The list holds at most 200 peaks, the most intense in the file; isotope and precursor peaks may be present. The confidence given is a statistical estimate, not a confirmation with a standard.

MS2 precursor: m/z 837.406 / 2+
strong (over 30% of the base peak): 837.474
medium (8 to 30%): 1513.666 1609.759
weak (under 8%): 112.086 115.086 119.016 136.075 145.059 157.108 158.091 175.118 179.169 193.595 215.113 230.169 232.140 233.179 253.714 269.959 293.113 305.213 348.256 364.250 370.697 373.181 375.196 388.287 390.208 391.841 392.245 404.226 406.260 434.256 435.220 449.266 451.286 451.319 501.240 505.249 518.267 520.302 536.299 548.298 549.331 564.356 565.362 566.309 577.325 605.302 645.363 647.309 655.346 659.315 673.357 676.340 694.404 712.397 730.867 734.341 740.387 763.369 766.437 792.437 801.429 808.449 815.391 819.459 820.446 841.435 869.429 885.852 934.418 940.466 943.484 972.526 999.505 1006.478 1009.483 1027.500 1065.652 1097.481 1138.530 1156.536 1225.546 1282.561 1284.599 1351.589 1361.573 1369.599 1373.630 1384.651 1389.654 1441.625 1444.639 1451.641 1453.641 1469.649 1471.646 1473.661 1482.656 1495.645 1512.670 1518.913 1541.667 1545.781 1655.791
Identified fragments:
m/z 175.12: y1
m/z 232.14: y2
m/z 390.21: y4
m/z 518.27: y5
m/z 647.31: y6
m/z 734.34: y7
m/z 934.42: y9
m/z 1097.48: y10
m/z 1225.55: y11
m/z 1282.56: y12
m/z 392.25: b1
m/z 449.27: b2
m/z 577.33: b3
m/z 740.39: b4
m/z 869.43: b5
m/z 940.47: b6
m/z 1027.50: b7
m/z 1156.54: b8
m/z 1284.60: b9
m/z 157.11: y1-H2O
m/z 158.09: y1-NH3
m/z 215.11: y2-NH3
m/z 373.18: y4-NH3
m/z 501.24: y5-NH3
m/z 1009.48: b7-H2O
m/z 1138.53: b8-H2O
m/z 1482.66: b12-NH3
m/z 364.25: a1
m/z 549.33: a3
m/z 712.40: a4
m/z 841.44: a5
m/z 999.51: a7
m/z 112.09: immonium R-NH3
m/z 136.08: immonium Y
m/z 305.21: cleaved tag
Peptide: (+304.21)-SGQYEASEQGTGR - firm, 99%
Mods: a TMTpro tag on the N-terminus
Chemical formula: C62[13C]7H109N19[15N]2O27
Explained intensity: 20%
Cleavages seen: 11 of 12
Source protein: Receptor-type tyrosine-protein phosphatase beta (Ptprb, B2RU80)
Location: 805-817
Organism: Mus musculus
Neutral mass: 1672.797 Da
Order taken from the database: G10-T11

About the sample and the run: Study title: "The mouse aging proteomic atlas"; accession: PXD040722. Sample from Mus musculus. Recorded for this sample: strain: C57BL/6J; genotype: wild type; mixed in run: ages 6, 15, 24 and 30 months. Protease: trypsin. Recorded on Orbitrap Fusion Lumos.